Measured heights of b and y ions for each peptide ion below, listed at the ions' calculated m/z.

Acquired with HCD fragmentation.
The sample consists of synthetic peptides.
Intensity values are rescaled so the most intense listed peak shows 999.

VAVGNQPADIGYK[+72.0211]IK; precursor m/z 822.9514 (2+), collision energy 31
```text
1545.827 / 9 = y(14);
1375.722 / 68 = y(12);
1318.700 / 37 = y(11);
1204.657 / 26 = y(10);
1076.599 / 999 = y(9);
979.546 / 102 = y(8);
965.505 / 5 = b(10);
908.509 / 81 = y(7);
852.421 / 38 = b(9);
793.482 / 202 = y(6);
737.899 / 36 = y(13)^2+;
737.394 / 93 = b(8);
680.398 / 225 = y(5);
666.357 / 11 = b(7);
623.376 / 43 = y(4);
569.304 / 154 = b(6);
460.313 / 103 = y(3);
441.246 / 77 = b(5);
327.203 / 66 = b(4);
270.181 / 52 = b(3);
260.197 / 47 = y(2);
171.113 / 291 = b(2);
147.113 / 159 = y(1)
```

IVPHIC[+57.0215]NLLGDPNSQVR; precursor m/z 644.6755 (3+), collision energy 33
```text
1485.748 / 15 = y(13);
1372.664 / 19 = y(12);
1232.646 / 19 = b(11);
1117.619 / 6 = b(10);
1098.590 / 13 = y(10);
1060.597 / 25 = b(9);
985.506 / 115 = y(9);
947.513 / 206 = b(8);
872.422 / 473 = y(8);
860.433 / 30 = y(15)^2+;
834.429 / 240 = b(7);
815.401 / 54 = y(7);
811.907 / 11 = y(14)^2+;
720.386 / 25 = b(6);
700.374 / 999 = y(6);
603.321 / 105 = y(5);
560.355 / 33 = b(5);
489.278 / 85 = y(4);
474.260 / 11 = b(8)^2+;
447.271 / 24 = b(4);
417.718 / 46 = b(7)^2+;
408.204 / 8 = y(7)^2+;
402.246 / 15 = y(3);
350.690 / 223 = y(6)^2+;
302.164 / 5 = y(5)^2+;
274.187 / 27 = y(2);
213.160 / 94 = b(2);
175.119 / 105 = y(1)
```

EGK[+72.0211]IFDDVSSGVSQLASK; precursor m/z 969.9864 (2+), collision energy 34
```text
1552.785 / 66 = y(15);
1439.701 / 198 = y(14);
1292.633 / 135 = y(13);
1177.606 / 105 = y(12);
1062.579 / 103 = y(11);
963.511 / 233 = y(10);
876.479 / 160 = y(9);
789.446 / 80 = y(8);
732.425 / 40 = y(7);
633.357 / 246 = y(6);
546.325 / 61 = y(5);
500.271 / 42 = b(4);
482.259 / 76 = y(10)^2+;
418.266 / 125 = y(4);
387.187 / 999 = b(3);
305.182 / 103 = y(3);
234.145 / 123 = y(2);
147.113 / 122 = y(1)
```

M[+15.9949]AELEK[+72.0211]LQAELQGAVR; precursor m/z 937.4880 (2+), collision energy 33
```text
1655.896 / 51 = y(14);
1526.854 / 385 = y(13);
1413.770 / 583 = y(12);
1284.727 / 700 = y(11);
1231.588 / 38 = b(10);
1084.611 / 930 = y(10);
971.527 / 999 = y(9);
903.449 / 60 = b(7);
843.468 / 788 = y(8);
790.365 / 145 = b(6);
772.431 / 388 = y(7);
643.389 / 376 = y(6);
590.249 / 130 = b(5);
530.305 / 265 = y(5);
461.206 / 145 = b(4);
402.246 / 246 = y(4);
348.122 / 906 = b(3);
345.224 / 55 = y(3);
274.187 / 137 = y(2);
219.080 / 639 = b(2);
175.119 / 466 = y(1)
```

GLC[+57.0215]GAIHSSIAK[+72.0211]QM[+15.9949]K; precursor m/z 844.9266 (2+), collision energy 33
```text
1230.651 / 163 = y(10);
1117.567 / 999 = y(9);
980.508 / 559 = y(8);
893.476 / 244 = y(7);
693.360 / 182 = y(5);
679.858 / 116 = y(12)^2+;
622.323 / 335 = y(4);
559.287 / 252 = y(9)^2+;
459.202 / 128 = b(5);
388.165 / 135 = b(4);
294.148 / 402 = y(2);
171.113 / 124 = b(2);
147.113 / 346 = y(1)
```